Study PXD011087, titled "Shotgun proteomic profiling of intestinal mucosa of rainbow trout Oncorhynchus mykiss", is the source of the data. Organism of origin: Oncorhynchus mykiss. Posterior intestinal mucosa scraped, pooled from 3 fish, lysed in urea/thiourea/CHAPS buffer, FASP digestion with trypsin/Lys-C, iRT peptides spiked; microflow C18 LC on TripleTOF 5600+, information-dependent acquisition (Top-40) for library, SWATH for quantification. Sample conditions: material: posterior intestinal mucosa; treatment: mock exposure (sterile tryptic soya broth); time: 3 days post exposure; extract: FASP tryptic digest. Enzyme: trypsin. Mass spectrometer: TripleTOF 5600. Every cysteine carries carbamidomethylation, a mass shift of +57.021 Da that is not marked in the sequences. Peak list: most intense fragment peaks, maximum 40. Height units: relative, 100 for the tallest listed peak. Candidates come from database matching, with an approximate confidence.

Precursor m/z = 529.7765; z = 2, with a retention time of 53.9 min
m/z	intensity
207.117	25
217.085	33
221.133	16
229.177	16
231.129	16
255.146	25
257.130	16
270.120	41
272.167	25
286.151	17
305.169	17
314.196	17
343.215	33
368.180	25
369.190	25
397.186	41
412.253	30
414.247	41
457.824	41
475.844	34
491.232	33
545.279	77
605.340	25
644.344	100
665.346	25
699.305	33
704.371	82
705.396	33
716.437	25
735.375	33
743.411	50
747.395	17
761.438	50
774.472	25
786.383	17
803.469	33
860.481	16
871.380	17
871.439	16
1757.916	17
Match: EWVVMAAPR
Estimated confidence: 0.99
Modifications: none
Theoretical neutral mass: 1057.5379 Da
Share of listed intensity explained: 29%
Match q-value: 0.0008
Neutral mass: 1057.538 Da
Peak labels: 272.167 [y2], 414.247 [y4], 545.279 [y5], 644.344 [y6], 743.411 [y7], 255.146 [y2-NH3], 397.186 [b3-H2O]